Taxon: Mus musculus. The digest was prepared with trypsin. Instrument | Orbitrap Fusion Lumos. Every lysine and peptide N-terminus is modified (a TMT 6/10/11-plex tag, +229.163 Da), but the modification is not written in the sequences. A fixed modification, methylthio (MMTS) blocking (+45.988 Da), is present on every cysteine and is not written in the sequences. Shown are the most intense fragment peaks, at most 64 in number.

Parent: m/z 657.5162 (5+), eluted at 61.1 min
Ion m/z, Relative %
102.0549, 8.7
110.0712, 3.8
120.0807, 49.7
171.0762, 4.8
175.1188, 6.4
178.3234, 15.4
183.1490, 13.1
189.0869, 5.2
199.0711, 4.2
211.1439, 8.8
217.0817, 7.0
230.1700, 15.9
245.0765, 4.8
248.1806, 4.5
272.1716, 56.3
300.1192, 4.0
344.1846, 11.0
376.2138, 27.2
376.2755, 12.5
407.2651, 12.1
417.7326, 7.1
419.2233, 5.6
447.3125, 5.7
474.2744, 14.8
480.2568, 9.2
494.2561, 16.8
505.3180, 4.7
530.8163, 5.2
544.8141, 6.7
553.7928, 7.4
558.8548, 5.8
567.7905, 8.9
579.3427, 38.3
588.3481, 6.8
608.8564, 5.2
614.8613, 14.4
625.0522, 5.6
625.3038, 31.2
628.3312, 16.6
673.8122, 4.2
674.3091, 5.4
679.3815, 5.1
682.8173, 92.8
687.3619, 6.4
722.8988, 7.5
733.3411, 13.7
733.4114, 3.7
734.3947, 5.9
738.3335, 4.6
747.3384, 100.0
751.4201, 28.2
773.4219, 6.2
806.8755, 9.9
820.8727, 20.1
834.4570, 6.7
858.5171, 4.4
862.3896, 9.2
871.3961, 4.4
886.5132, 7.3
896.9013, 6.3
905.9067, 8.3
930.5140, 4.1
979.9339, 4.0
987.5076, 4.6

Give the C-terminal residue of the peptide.
Arginine (R)

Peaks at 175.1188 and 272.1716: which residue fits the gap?
The gap equals 97.0528 and corresponds to proline (P), which has a residue mass of 97.0528.

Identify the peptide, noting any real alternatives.
1. GREDVSNFDDEFTSEAPILT(+79.97)PPREPR	99%

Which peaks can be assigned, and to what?
175.12 [y1], 272.17 [y2], 751.42 [y6], 376.21 [y6(2+)], 628.33 [y10(2+)], 419.22 [y10(3+)], 687.36 [b4], 344.18 [b4(2+)], 987.51 [b7], 494.26 [b7(2+)], 567.79 [b8(2+)], 625.30 [b9(2+)], 682.82 [b10(2+)], 747.34 [b11(2+)], 820.87 [b12(2+)], 871.40 [b13(2+)], 733.41 [y6-H2O], 734.39 [y6-NH3], 834.46 [y7-H3PO4], 417.73 [y7-H3PO4(2+)], 474.27 [y8-H3PO4(2+)], 530.82 [y9-H3PO4(2+)], 579.34 [y10-H3PO4(2+)], 614.86 [y11-H3PO4(2+)], 679.38 [y12-H3PO4(2+)], 722.90 [y13-H3PO4(2+)], 773.42 [y14-H3PO4(2+)], 673.81 [b10-H2O(2+)], 674.31 [b10-NH3(2+)], 738.33 [b11-H2O(2+)], 862.39 [b13-H2O(2+)], 905.91 [b14-H2O(2+)], 171.08 [internal-TS-H2O], 183.15 [internal-PI-CO], 189.09 [internal-TS], 199.07 [internal-SE-H2O], 211.14 [internal-PI], 217.08 [internal-SE], 245.08 [internal-ED], 480.26 [internal-PPRE], 102.05 [imm(E)], 120.08 [imm(F)], 230.17 [intact tag]

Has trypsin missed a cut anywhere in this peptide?
Missed cleavage count: 2; located after R2 and R23.

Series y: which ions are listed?
y1, y2, y6 and y10.

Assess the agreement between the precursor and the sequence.
Taking 657.5152 as the calculated m/z, the error equals +1.5 ppm.

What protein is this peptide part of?
Serine/threonine-protein kinase N2 (Pkn2, Q8BWW9), residues 938 to 963.